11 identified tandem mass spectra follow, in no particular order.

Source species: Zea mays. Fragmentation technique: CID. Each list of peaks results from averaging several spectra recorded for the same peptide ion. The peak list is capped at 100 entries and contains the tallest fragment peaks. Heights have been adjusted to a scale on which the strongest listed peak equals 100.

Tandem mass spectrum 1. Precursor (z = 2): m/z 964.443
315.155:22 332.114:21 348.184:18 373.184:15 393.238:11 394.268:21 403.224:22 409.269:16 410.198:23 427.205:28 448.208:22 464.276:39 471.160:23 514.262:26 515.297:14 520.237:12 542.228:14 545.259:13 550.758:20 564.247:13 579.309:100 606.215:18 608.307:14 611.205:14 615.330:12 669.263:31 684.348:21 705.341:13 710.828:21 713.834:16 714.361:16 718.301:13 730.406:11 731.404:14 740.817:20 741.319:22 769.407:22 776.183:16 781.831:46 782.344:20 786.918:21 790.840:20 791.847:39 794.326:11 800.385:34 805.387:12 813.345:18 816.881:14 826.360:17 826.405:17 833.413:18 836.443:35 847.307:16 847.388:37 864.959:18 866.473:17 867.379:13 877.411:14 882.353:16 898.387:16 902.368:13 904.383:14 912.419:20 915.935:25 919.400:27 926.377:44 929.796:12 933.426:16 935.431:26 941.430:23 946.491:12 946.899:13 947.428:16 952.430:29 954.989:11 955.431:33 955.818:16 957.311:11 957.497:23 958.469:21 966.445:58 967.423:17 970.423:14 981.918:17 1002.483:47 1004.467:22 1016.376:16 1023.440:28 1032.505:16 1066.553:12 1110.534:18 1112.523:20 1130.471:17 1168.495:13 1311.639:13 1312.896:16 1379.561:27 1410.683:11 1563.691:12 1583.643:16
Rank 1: SFITTDM(+15.99)NPYYDAFVK
Confidence: 0.90
Identified fragments: 579.309 y5 | 1002.483 y8 | 781.831 y13-18^2+ | 926.377 b8 | 464.276 y4 | 847.388 y14^2+ | 955.431 parent-18^2+ | 1023.440 b9 | 782.344 y13-17^2+ | 912.419 y15-17^2+ | 790.840 y13^2+ | 348.184 b3 | 898.387 a8 | 1168.495 b10-18 | 1563.691 y13-17 | 393.238 y3 | 794.326 b7-18

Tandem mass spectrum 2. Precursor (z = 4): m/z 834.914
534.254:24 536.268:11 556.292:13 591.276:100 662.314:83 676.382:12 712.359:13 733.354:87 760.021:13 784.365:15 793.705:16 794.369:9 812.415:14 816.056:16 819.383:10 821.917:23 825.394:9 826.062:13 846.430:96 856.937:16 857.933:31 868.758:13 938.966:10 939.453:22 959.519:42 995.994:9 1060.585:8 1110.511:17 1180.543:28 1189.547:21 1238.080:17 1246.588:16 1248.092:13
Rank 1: RPAHTIPHEAPFSSLAYNDDGTIIAAGTNSGR
Confidence: 0.90
Identified fragments: 591.276 y6 | 846.430 y9 | 733.354 y8 | 662.314 y7 | 959.519 y10 | 1180.543 b22-18^2+ | 534.254 y5 | 939.453 y19-18^2+ | 1189.547 b22^2+ | 1110.511 b20^2+ | 856.937 b16^2+ | 812.415 b15-18^2+ | 868.758 b24^3+ | 712.359 b13-18^2+ | 676.382 b6

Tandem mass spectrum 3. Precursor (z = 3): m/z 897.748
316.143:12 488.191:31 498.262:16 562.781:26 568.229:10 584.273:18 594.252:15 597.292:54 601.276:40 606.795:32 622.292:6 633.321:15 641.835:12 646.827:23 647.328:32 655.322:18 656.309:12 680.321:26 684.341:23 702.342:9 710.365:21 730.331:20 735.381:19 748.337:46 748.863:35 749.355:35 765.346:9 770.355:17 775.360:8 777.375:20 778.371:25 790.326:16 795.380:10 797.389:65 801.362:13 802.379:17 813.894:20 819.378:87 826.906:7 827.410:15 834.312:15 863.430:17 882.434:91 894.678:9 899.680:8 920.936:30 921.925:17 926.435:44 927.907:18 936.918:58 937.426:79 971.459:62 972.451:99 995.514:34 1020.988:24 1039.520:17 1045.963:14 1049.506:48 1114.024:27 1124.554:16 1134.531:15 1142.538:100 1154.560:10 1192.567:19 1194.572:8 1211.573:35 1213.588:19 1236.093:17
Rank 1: SAAEELFAPSADGSFGDLESTYEAVK
Confidence: 0.90
Identified fragments: 972.451 y19^2+ | 819.378 b8 | 937.426 y18^2+ iso1 | 797.389 y7 | 936.918 y18^2+ | 597.292 y11-18^2+ | 748.337 b7 | 926.435 y8 | 601.276 b6 | 1211.573 y11 | 488.191 b5 | 710.365 y6 | 730.331 b7-18 | 927.907 y18-18^2+ | 1039.520 y9 | 1045.963 y20^2+ | 801.362 b8-18 | 1154.560 y10

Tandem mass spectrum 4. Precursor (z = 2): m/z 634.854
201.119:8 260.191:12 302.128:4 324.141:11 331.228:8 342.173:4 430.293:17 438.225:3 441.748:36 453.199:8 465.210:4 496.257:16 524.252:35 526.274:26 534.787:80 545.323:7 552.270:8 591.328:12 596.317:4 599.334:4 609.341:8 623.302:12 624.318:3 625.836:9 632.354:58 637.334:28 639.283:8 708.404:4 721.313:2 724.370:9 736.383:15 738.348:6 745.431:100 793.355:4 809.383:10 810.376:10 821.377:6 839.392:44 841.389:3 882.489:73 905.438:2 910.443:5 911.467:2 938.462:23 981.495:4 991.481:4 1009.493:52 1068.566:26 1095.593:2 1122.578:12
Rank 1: SIWHLSDVALK
Confidence: 0.99
Identified fragments: 745.431 y7 | 534.787 y9^2+ | 882.489 y8 | 632.354 y6 | 1009.493 b9 | 839.392 b7 | 441.748 y8^2+ | 524.252 b4 | 637.334 b5 | 526.274 y9-17^2+ | 1068.566 y9 | 938.462 b8 | 430.293 y4 | 496.257 a4 | 1122.578 b10 | 260.191 y2 | 591.328 y10^2+ | 324.141 internal-WH | 625.836 parent-18^2+ | 724.370 b6 | 453.199 internal-HLSD | 609.341 a5 | 201.119 b2 | 331.228 y3 | 545.323 y5 | 821.377 b7-18 | 991.481 b9-18 | 302.128 internal-SDV | 981.495 a9

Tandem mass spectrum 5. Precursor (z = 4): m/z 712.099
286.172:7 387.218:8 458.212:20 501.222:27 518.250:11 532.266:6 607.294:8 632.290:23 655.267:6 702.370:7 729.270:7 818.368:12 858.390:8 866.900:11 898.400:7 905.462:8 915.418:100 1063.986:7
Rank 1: TLATYGINAVC(+57.02)THLGC(+57.02)VVPWNGAENK
Confidence: 0.90
Identified fragments: 915.418 y8 | 501.222 y5-17 | 632.290 y6 | 458.212 y8^2+ | 818.368 y7 | 866.900 b16^2+ | 518.250 y5 | 858.390 b16-17^2+ | 607.294 b6 | 387.218 b4 | 905.462 b9 | 898.400 y8-17 | 286.172 b3 | 702.370 b7-18 | 532.266 b5-18 | 655.267 internal-PWNGAE

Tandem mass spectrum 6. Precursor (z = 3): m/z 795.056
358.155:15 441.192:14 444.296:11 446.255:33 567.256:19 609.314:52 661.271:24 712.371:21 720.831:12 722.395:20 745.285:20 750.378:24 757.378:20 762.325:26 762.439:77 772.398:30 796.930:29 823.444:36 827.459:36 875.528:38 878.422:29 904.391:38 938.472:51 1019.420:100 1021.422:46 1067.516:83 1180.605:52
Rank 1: QMIQC(+57.02)TAADLALEDTIYALDK
Confidence: 0.99
Identified fragments: 1019.420 b9 | 1067.516 y9 | 609.314 y5 | 1180.605 y10 | 938.472 y8 | 904.391 b8 | 823.444 y7 | 446.255 y4 | 762.325 b6 | 661.271 b5 | 745.285 b6-17 | 722.395 y6 | 358.155 internal-LED

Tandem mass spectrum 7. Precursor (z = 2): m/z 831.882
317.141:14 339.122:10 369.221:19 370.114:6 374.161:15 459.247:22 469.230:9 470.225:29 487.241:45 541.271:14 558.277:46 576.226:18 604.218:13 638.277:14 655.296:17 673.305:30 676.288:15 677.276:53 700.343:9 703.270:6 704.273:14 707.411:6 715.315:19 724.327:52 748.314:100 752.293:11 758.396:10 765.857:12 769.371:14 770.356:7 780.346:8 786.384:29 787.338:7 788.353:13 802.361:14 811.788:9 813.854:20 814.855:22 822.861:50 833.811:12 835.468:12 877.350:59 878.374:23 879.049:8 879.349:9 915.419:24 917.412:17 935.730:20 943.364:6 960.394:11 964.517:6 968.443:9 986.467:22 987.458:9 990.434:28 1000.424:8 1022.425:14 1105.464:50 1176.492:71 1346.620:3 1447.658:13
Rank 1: SQTGLADLEATNDN(+0.98)GR
Confidence: 0.85
Competing matches: SQTGLADLEATN(+0.98)DNGR [0.15]
The fragments leave the site open.
Identified fragments (top candidate): 748.314 y7 | 1176.492 y11 | 877.350 y8 | 677.276 y6 | 724.327 y14^2+ | 1105.464 y10 | 822.861 parent-18^2+ | 558.277 b6 | 487.241 b5 | 673.305 b7 | 470.225 b5-17 | 786.384 b8 | 990.434 y9 | 915.419 b9 | 459.247 a5 | 986.467 b10 | 715.315 y14-18^2+ | 576.226 y5 | 655.296 b7-18 | 374.161 b4 | 769.371 b8-17 | 317.141 b3 | 788.353 y15^2+ | 1447.658 y14 | 758.396 a8 | 987.458 b10 iso1 | 968.443 b10-18 | 469.230 b5-18 | 1346.620 y13

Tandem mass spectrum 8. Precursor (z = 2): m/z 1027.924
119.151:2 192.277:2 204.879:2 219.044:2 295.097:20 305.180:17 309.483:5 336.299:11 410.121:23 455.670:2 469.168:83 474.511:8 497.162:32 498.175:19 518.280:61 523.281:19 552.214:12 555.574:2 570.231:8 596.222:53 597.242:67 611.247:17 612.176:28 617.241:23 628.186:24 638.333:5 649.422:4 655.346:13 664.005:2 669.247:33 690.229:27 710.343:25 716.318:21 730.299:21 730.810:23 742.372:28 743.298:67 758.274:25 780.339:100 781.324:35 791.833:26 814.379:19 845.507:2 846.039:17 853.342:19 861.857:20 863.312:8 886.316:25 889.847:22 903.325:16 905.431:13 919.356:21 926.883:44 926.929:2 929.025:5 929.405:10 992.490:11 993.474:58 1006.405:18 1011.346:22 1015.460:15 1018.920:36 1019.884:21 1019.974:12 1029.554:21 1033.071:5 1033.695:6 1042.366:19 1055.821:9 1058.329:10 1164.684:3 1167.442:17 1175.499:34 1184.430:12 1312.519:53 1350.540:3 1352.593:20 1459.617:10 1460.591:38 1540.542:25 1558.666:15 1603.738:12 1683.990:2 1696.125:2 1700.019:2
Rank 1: SDMYVFC(+57.02)C(+57.02)SYSHNVASK
Confidence: 0.99
Identified fragments: 469.168 a4 | 743.298 b6 | 518.280 y5 | 596.222 b5 | 1312.519 y11 | 926.883 y15^2+ | 1018.920 parent-18^2+ | 497.162 b4 | 742.372 y7 | 730.810 y12^2+ iso1 | 730.299 y12^2+ | 305.180 y3 | 903.325 b7 | 1558.666 y13 | 905.431 y8 | 655.346 y6 | 1459.617 y12 | 570.231 internal-YVFC(+57.02)

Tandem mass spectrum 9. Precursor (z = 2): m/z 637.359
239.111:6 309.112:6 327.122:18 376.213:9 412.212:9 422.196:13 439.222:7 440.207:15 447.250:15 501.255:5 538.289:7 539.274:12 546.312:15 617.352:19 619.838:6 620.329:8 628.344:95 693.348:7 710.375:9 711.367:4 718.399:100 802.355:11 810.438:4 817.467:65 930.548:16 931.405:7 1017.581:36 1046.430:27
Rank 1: QQSLVTAVASAAK
Confidence: 0.99
Identified fragments: 718.399 y8 | 628.344 parent-18^2+ | 817.467 y9 | 1017.581 y11 | 617.352 y7 | 327.122 b3-17 | 930.548 y10 | 440.207 b4-17 | 546.312 y6 | 447.250 y5 | 539.274 b5-17 | 376.213 y4 | 710.375 b7-18 | 439.222 b4-18 | 538.289 b5-18 | 239.111 b2-18 | 711.367 b7-18 iso1

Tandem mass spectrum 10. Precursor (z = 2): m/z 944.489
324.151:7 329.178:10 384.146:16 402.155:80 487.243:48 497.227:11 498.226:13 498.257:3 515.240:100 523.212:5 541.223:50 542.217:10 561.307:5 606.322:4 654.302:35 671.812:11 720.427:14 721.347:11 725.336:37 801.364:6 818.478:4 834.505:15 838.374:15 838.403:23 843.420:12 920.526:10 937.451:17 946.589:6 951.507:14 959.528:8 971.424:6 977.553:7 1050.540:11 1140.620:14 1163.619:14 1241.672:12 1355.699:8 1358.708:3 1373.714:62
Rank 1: SAQDIPPEVILAISGYTN
Confidence: 0.90
Identified fragments: 515.240 b5 | 402.155 b4 | 1373.714 y13 | 541.223 y5 | 487.243 a5 | 725.336 y7 | 654.302 y6 | 937.451 b9 | 384.146 b4-18 | 838.374 b8 | 951.507 y9 | 1163.619 b11 | 497.227 b5-18 | 1050.540 b10 | 329.178 internal-AISG | 542.217 y5 iso1 | 1355.699 y13-18 | 324.151 internal-PPE | 523.212 y5-18

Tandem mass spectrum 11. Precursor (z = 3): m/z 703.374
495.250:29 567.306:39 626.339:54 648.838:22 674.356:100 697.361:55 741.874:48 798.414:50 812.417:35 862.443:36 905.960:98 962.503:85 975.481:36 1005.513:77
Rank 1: SPLSQLWYKPDTLFSTPK
Confidence: 0.90
Identified fragments: 674.356 y17^3+ | 905.960 y15^2+ | 962.503 y16^2+ | 1005.513 y9 | 697.361 parent-18^3+ | 626.339 b6 | 798.414 y13^2+ | 741.874 y12^2+ | 567.306 y10^2+ | 862.443 y14^2+ | 975.481 b8 | 812.417 b7 | 495.250 b5-18 | 648.838 y11^2+